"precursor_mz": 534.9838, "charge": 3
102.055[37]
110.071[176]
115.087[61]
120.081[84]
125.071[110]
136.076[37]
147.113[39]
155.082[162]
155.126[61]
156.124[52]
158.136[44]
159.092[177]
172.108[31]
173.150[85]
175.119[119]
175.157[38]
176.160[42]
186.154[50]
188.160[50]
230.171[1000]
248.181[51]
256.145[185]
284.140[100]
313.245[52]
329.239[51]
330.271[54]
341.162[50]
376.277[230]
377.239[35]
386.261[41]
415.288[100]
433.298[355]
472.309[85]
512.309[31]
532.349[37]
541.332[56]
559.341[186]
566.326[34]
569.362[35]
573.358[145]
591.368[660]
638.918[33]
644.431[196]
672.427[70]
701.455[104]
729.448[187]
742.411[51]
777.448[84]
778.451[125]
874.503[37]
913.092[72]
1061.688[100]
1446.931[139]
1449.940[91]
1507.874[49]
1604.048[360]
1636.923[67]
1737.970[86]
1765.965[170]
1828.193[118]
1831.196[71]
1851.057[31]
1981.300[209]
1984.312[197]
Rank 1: GK(+229.16)GSLGPWGTGK(+229.16)
Confidence: 0.99
Cleavages seen: 9 of 11
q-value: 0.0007
Source protein: SH3 and PX domain-containing protein 2B (SH3PXD2B, A1X283)
Protein positions: 820-831
Peak annotations:
102.055[37] "?"
110.071[176] "?"
115.087[61] "?"
120.081[84] "?"
125.071[110] "?"
136.076[37] "?"
147.113[39] "?"
155.082[162] "?"
155.126[61] "?"
156.124[52] "?"
158.136[44] "?"
159.092[177] "immonium W"
172.108[31] "?"
173.150[85] "?"
175.119[119] "?"
175.157[38] "?"
176.160[42] "?"
186.154[50] "?"
188.160[50] "?"
230.171[1000] "cleaved tag"
248.181[51] "?"
256.145[185] "?"
284.140[100] "?"
313.245[52] "?"
329.239[51] "?"
330.271[54] "?"
341.162[50] "internal GPW"
376.277[230] "y1"
377.239[35] "?"
386.261[41] "?"
415.288[100] "b2"
433.298[355] "y2"
472.309[85] "b3"
512.309[31] "?"
532.349[37] "?"
541.332[56] "b4-H2O"
559.341[186] "b4"
566.326[34] "y9(2+)"
569.362[35] "?"
573.358[145] "y4-H2O"
591.368[660] "y4"
638.918[33] "?"
644.431[196] "a5"
672.427[70] "b5"
701.455[104] "a6"
729.448[187] "b6"
742.411[51] "?"
777.448[84] "y5"
778.451[125] "?"
874.503[37] "y6"
913.092[72] "?"
1061.688[100] "?"
1446.931[139] "?"
1449.940[91] "?"
1507.874[49] "?"
1604.048[360] "?"
1636.923[67] "?"
1737.970[86] "?"
1765.965[170] "?"
1828.193[118] "?"
1831.196[71] "?"
1851.057[31] "?"
1981.300[209] "?"
1984.312[197] "?"

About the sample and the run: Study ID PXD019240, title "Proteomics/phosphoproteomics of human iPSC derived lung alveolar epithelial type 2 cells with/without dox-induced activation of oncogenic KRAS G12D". Species sampled: Homo sapiens. Sample conditions: strain: iPSC line with NKX2-1 GFP and SFTPC tdTomato reporters; material: iPSC-derived alveolar epithelial type 2 cells; genotype: doxycycline-inducible KRAS G12D in AAVS1; extract: whole proteome; tmt mix: doxycycline vs vehicle. Protease for the digest: trypsin. Instrument of acquisition: Q Exactive HF-X. Where isotope peaks gave a fragment's charge, it was converted to its singly charged m/z.